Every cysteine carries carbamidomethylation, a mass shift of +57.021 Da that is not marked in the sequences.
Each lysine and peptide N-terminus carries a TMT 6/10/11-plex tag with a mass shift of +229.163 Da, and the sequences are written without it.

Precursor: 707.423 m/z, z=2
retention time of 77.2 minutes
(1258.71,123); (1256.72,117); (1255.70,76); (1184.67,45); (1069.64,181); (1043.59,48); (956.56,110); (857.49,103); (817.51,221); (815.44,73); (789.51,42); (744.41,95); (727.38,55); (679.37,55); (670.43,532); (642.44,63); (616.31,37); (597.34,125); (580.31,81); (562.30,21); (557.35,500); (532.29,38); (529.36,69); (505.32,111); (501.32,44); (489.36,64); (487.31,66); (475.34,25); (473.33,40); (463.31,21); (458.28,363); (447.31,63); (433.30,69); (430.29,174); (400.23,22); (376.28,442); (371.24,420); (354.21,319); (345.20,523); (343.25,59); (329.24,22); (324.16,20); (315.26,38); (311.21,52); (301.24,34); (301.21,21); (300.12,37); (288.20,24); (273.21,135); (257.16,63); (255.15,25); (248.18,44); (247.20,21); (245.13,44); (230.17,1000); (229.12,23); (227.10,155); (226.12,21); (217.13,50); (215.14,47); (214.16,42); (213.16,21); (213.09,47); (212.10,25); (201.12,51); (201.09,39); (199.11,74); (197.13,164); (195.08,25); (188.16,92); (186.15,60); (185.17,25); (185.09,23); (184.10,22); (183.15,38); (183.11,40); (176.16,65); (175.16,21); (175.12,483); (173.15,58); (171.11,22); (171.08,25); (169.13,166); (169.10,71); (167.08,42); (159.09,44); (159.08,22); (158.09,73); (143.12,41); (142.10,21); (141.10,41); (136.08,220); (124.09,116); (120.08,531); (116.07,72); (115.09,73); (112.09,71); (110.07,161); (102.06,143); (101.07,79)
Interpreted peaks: 175.12 is y1, 371.24 is y3, 597.34 is y5, 744.41 is y6, 857.49 is y7, 956.56 is y8, 1069.64 is y9, 345.20 is b1, 458.28 is b2, 557.35 is b3, 670.43 is b4, 817.51 is b5, 1043.59 is b7, 158.09 is y1-NH3, 257.16 is y2-NH3, 354.21 is y3-NH3, 580.31 is y5-NH3, 727.38 is y6-NH3, 430.29 is a2, 529.36 is a3, 642.44 is a4, 789.51 is a5, 169.13 is internal PV-CO, 185.17 is internal IV-CO, 197.13 is internal PV, 199.11 is internal PE-CO, 213.16 is internal IV, 217.13 is internal FP-CO, 227.10 is internal PE, 245.13 is internal FP, 324.16 is internal PEP, 102.06 is immonium E, 112.09 is immonium R-NH3, 120.08 is immonium F, 230.17 is cleaved tag
Assignment: DIVLFPEPVR
Estimated probability: 0.99
Competing matches: none found
Cleavages seen: 7 of 9; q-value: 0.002; Source protein: Titin (Ttn, A2ASS6); Location: 1848-1857; Protein's organism: Mus musculus; Residues the ladder does not order: P6-E7, P8-V9

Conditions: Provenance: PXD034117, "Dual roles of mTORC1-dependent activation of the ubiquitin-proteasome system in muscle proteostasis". Biological source: Mus musculus. The digesting enzyme was trypsin. Instrument used: Q Exactive HF.